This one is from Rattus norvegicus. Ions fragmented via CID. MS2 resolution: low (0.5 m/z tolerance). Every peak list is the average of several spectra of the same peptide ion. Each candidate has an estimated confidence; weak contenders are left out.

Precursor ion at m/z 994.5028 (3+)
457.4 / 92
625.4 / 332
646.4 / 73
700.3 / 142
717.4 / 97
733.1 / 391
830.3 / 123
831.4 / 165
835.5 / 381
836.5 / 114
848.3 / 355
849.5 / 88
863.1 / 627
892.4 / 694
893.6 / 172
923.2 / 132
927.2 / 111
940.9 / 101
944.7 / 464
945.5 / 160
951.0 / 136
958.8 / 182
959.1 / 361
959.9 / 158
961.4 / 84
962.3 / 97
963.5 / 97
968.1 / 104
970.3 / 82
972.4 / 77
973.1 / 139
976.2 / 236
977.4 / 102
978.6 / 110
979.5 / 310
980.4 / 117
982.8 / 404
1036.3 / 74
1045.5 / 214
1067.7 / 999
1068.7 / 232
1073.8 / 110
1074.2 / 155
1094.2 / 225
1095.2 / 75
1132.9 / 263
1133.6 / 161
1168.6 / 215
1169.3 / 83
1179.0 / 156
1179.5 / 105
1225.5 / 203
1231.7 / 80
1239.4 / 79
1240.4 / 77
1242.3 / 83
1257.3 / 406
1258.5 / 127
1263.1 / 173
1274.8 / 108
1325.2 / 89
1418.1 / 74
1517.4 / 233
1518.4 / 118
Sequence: NAFTVLAMMDYPYPTNFLGPLPANPVK, near certain, 99%
Chemical formula: C140H209N31O37S2; Calculated monoisotopic mass: 2980.4867 Da; Matched intensity: 69%; Bond coverage: 15 of 26; Organism: Rattus norvegicus; Order not fixed by the main ion series: N1-F3, P12-Y13, P14-L18, P20-L21, P22-A23, N24-V26
Ions assigned:
457.4 y4
625.4 y6
646.4 b6
700.3 b7-NH3
717.4 b7
733.1 y14^2+
830.3 b8-H2O
835.5 y8
836.5 y8 13C
848.3 b8
863.1 y16^2+
892.4 y9
893.6 y9 13C
944.7 y17^2+
961.4 b9-H2O
962.3 b9-NH3
979.5 b9
980.4 b9 13C
1036.3 b18-H2O^2+
1045.5 b18^2+
1067.7 y19^2+
1074.2 b19^2+
1094.2 b10
1095.2 b10 13C
1132.9 y20^2+
1168.6 y21^2+
1179.0 b21^2+
1225.5 y22^2+
1239.4 b11-H2O
1257.3 b11
1258.5 b11 13C
1263.1 b23^2+
1274.8 y23^2+
1325.2 y24^2+
1418.1 b26^2+
1517.4 b13
1518.4 b13 13C